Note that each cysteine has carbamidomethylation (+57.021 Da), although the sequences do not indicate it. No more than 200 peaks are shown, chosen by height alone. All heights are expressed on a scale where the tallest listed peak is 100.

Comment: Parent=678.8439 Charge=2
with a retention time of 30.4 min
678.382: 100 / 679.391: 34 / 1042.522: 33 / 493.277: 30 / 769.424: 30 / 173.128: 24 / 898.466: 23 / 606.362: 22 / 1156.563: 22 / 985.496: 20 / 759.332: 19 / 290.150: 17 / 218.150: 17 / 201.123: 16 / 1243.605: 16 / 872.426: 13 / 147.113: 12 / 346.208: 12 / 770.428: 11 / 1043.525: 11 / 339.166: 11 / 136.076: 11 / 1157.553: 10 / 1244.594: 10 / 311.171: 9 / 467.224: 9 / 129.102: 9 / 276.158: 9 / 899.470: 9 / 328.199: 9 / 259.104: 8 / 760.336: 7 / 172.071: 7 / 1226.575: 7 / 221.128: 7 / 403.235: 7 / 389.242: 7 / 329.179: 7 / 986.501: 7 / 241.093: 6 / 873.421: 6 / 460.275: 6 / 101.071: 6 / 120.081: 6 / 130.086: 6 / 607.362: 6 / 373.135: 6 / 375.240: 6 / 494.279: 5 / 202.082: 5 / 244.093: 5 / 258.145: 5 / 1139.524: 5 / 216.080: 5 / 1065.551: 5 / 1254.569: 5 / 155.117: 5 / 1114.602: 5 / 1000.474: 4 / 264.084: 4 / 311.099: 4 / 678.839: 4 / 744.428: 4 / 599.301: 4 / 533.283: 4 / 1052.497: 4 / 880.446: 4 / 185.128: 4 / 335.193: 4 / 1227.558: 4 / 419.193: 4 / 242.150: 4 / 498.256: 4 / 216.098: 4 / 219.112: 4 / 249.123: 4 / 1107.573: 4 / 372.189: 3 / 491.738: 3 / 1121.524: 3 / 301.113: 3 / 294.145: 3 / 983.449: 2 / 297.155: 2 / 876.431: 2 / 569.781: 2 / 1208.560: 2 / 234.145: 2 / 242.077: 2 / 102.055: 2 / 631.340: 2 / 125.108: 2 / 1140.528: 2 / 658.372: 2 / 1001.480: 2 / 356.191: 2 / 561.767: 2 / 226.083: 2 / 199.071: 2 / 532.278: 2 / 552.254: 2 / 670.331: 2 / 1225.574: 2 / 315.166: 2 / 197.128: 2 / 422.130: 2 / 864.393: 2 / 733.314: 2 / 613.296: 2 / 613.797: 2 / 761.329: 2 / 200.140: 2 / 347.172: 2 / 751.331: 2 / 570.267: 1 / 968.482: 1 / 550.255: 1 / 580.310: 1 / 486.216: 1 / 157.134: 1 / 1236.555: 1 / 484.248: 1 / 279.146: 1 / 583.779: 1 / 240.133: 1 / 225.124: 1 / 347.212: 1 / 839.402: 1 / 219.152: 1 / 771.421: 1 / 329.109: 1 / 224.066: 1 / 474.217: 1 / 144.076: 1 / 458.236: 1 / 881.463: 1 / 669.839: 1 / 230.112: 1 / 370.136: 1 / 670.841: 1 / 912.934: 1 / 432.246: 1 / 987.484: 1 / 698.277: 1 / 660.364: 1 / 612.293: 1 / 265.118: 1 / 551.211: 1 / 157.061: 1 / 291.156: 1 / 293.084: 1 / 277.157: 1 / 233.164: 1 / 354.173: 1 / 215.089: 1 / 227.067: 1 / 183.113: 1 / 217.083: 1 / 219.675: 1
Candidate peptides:
* LSNGSEYLFQAK (99%)
Calculated mass: 1355.6721 Da; Precursor error: +0.8 ppm; Intensity explained: 48%; Backbone bonds with an ion: 11 of 11; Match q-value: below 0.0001; Source protein: Spectrin beta chain (NEZAVI_LOCUS1496, A0A9P0E8D2); Position in protein: 2322-2333; Species: Nezara viridula; Residues the ladder does not order: none
Peak annotations: 101.07 = imm Q | 102.06 = imm E | 120.08 = imm F | 129.10 = y1-H2O | 130.09 = y1-NH3 | 136.08 = imm Y | 144.08 = int NG-CO | 147.11 = y1 | 172.07 = int NG | 173.13 = a2 | 183.11 = b2-H2O | 199.07 = int SE-H2O | 200.14 = y2-H2O | 201.12 = b2 | 202.08 = int SN | 217.08 = int SE | 218.15 = y2 | 219.15 = y2 13C | 241.09 = int SNG-H2O | 259.10 = int SNG | 277.16 = int YL | 297.16 = b3-H2O | 315.17 = b3 | 328.20 = y3-H2O | 329.18 = y3-NH3 | 346.21 = y3 | 347.17 = int FQA | 347.21 = y3 13C | 354.17 = b4-H2O | 372.19 = b4 | 484.25 = y8-H2O(2+) | 493.28 = y4 | 494.28 = y4 13C | 569.78 = y10-H2O(2+) | 570.27 = y10-NH3(2+) | 606.36 = y5 | 607.36 = y5 13C | 613.30 = y11-H2O(2+) | 613.80 = y11-H2O(2+) 13C | 669.84 = parent-H2O(2+) | 670.33 = parent-NH3(2+) | 678.84 = parent(2+) | 733.31 = b7-H2O | 751.33 = b7 | 769.42 = y6 | 770.43 = y6 13C | 898.47 = y7 | 899.47 = y7 13C | 985.50 = y8 | 986.50 = y8 13C | 1042.52 = y9 | 1043.53 = y9 13C | 1121.52 = b10-H2O | 1156.56 = y10 | 1225.57 = y11-H2O | 1226.58 = y11-NH3 | 1243.61 = y11

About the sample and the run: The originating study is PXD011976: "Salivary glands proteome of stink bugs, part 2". This sample is of Nezara viridula origin. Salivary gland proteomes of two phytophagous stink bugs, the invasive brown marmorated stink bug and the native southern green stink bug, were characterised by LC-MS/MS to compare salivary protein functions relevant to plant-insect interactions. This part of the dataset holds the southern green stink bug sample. Experimental condition: material: salivary glands; sex and stage: mature female; extract: soluble protein extract, trypsin digest. The peptides come from proteins digested with trypsin. The instrument was Q Exactive Plus.